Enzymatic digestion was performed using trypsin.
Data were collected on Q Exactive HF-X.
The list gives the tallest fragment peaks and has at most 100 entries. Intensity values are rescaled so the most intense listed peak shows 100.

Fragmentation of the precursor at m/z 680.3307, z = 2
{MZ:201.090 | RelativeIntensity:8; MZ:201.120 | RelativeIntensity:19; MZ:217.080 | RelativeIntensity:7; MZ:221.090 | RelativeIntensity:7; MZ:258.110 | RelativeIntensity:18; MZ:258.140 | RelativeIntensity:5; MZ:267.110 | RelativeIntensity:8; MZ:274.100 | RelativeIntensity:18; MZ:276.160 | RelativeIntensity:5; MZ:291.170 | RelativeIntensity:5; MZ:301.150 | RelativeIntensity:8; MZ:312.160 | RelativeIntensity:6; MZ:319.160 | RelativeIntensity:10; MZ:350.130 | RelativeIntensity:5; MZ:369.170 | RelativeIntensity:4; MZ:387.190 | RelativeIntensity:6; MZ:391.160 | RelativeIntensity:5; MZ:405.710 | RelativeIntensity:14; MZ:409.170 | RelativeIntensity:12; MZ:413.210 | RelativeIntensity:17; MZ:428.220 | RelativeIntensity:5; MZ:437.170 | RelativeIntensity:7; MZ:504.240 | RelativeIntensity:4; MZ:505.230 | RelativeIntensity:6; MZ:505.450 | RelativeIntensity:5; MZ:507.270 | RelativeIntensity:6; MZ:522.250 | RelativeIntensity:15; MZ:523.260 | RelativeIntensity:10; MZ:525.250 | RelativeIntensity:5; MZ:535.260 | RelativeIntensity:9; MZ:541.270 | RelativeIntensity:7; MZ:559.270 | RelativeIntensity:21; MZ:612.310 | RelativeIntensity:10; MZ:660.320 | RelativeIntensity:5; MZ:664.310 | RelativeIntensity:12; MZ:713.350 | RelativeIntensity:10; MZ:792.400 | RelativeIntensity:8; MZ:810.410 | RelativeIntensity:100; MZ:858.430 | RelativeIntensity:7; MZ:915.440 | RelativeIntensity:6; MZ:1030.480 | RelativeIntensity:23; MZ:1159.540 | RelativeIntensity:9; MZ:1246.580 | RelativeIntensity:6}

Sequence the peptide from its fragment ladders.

With m/z 680.3307 and charge 2+, the precursor has a neutral mass of 1358.647 Da.

y series, C-terminal residue first, counted from water plus a proton (19.018):
y2 276.160: +257.142 = a gap that fits E + K, or R + T (order open)
y3 413.210: +137.050 = H
y4 541.270: +128.060 = Q
y5 612.310: +71.040 = A
y6 713.350: +101.040 = T
y7 810.410: +97.060 = P
y9 1030.480: +220.070 = a gap that fits G + Y (order open)
y10 1159.540: +129.060 = E
y11 1246.580: +87.040 = S
From the end of the y ladder to the whole peptide (MH+): 113.07 = L/I

Here is the b series, read from the N-terminus and starting from a proton (1.007):
b2 201.120: +200.113 = a gap that fits L/I + S, or T + V (order open)
b? 387.190: +186.070 = a gap that fits W, or A + D, or E + G (order open)

b 387.190 plus y 1030.480 differs from the neutral mass plus two protons by 57.01 = G
b 387.190 plus y 810.410 differs from the neutral mass plus two protons by 163.06 = Y

Partial sequence: LSEGYPTAQH(257.142 Da). Leu and Ile weigh the same, so both are written L.

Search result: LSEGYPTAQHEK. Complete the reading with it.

The gap of 257.142 is EK, calculated 257.138.
Peptide mass: 1358.647 Da (calculated).

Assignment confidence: very high
Fragment annotation:
810.410  y7
1030.480  y9
201.120  b2
413.210  y3
405.710  y7(2+)
713.350  y6
612.310  y5
523.260  y4-H2O
1159.540  y10
535.260  int(PTAQH)
792.400  y7-H2O
267.110  int(HE)
301.150  int(TAQ)
541.270  y4
217.080  int(SE)
221.090  int(GY)
437.170  int(SEGY)
312.160  b3-H2O
1246.580  y11
387.190  b4
276.160  y2
258.140  y2-H2O
369.170  b4-H2O